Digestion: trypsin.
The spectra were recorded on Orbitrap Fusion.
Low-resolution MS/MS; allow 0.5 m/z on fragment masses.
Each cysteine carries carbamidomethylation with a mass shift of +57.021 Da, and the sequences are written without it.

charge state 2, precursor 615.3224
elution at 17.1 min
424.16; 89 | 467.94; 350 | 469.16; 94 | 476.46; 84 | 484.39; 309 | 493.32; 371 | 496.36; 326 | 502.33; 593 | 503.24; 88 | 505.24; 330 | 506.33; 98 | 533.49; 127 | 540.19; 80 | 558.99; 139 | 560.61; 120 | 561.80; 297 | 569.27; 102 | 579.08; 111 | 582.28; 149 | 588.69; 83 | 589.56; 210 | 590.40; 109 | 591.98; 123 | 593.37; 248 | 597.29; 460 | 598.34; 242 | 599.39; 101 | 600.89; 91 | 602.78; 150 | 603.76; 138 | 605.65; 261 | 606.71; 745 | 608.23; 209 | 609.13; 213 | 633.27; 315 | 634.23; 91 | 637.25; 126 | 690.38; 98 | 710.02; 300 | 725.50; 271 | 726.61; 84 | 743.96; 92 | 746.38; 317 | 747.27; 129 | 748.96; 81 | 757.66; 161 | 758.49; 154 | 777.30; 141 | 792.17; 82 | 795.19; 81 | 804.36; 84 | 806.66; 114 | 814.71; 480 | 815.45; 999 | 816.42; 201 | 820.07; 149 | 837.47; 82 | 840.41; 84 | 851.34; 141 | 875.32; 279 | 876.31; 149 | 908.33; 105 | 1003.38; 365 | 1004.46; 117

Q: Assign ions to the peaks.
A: {"505.24": "y4", "633.27": "y5", "746.38": "y6", "875.32": "y7", "1003.38": "y8", "502.33": "y8(2+)", "558.99": "y9(2+)", "484.39": "b4", "597.29": "b5", "725.50": "b6", "840.41": "b7", "606.71": "prec-18(2+)", "506.33": "y4 iso1", "598.34": "b5 iso1", "634.23": "y5 iso1", "726.61": "b6 iso1", "747.27": "y6 iso1", "876.31": "y7 iso1", "1004.46": "y8 iso1"}

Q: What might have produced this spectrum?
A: LLQEIQDENK
Conf.: confident
Competing matches: none

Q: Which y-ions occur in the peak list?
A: y4, y5, y6, y7, y8 and y9.

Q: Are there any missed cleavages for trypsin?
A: Zero.